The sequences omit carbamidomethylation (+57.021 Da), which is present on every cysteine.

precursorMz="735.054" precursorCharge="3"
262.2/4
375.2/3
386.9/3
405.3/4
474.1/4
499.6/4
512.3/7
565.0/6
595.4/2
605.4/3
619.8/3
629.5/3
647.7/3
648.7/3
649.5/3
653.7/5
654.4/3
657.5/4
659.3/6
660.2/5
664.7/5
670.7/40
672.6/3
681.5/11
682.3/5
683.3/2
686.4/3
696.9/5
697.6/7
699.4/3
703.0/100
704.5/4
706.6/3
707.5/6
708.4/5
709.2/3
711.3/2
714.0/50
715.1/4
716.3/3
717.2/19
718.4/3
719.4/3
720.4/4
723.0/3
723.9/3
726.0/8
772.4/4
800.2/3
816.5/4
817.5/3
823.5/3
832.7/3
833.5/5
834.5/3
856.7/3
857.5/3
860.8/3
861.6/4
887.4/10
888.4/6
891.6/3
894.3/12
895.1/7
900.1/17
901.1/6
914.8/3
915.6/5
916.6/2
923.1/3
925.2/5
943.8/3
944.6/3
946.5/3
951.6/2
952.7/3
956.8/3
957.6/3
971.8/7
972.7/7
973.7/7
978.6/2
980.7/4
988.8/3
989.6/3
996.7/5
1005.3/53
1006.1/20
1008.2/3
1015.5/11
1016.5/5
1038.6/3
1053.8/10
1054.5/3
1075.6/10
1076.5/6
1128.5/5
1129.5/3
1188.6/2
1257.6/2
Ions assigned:
262.2  y2
375.2  y3
512.3  y4
659.3  y5
772.4  y6
887.4  y7
1015.5  y8
1128.5  y9
1257.6  y10
900.1  y15++
1005.3  y17++
670.7  y17+++
1053.8  y18++
703.0  y18+++
405.3  b4
605.4  b6
719.4  b7
833.5  b8
946.5  b9
1075.6  b10
1188.6  b11
816.5  b8-NH3
834.5  b8 isotope
888.4  y7 isotope
1016.5  y8 isotope
1076.5  b10 isotope
1129.5  y9 isotope
Suggested sequence: PPPISLNNLELQDLM[Oxidation]HISR, probability 99%
Modified residues: oxidation on M15
Calculated monoisotopic mass: 2202.1467 Da
Matched intensity: 47%
Backbone bonds with an ion: 15 of 18
Precursor neutral mass: 2202.140 Da
Specificity: one end was not made by the enzyme
Order taken from the database: P3-I4, S5-L6, S18-R19

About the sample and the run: Conditions of this sample: run type: standard; material: synthetic tryptic peptide pool. MS/MS on Orbitrap Fusion ETD, fragmentation by CID. Fragment masses are of low resolution, good to about 0.5 m/z. No biological sample was used; the peptides were synthesised.